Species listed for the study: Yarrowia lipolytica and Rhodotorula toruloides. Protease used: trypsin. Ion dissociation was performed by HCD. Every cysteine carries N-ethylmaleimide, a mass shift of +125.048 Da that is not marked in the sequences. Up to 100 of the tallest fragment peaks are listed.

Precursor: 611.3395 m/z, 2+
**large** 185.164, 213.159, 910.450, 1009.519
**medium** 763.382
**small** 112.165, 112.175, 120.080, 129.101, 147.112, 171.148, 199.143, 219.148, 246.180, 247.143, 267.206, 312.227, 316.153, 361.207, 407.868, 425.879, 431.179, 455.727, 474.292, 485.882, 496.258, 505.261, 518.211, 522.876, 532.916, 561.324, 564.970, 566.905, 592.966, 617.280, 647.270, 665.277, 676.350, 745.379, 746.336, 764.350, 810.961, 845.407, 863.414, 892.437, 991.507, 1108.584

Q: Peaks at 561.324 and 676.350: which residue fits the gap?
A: The separation is 115.026, consistent with aspartate (D) at residue mass 115.027.

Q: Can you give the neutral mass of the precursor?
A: The value is 1220.664 Da, the product of (m/z − 1.00728) and 2.

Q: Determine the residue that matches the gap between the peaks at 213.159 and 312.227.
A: Delta = 99.068; match: valine (V) (residue mass 99.068).

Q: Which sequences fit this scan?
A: IVVFSDSLDVK - very high, 99%

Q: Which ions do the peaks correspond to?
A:
ion	m/z
F immonium	120.080
y1-H2O	129.101
y1	147.112
int(VV-CO)	171.148
a2	185.164
int(VV)	199.143
b2	213.159
int(VF-CO)	219.148
y2	246.180
int(VF)	247.143
b3	312.227
y3	361.207
int(DSLD)	431.179
y8++	455.727
y4	474.292
y9-H2O++	496.258
y9++	505.261
y5	561.324
y6	676.350
y7-H2O	745.379
y7	763.382
y8-H2O	892.437
y8	910.450
y9-H2O	991.507
y9	1009.519
y10	1108.584

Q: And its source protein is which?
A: Nicotinate phosphoribosyltransferase (RHTO0S_05e08284g, A0A061ATB2, Rhodotorula toruloides), residues 333 to 343 (shared; other genes: 1).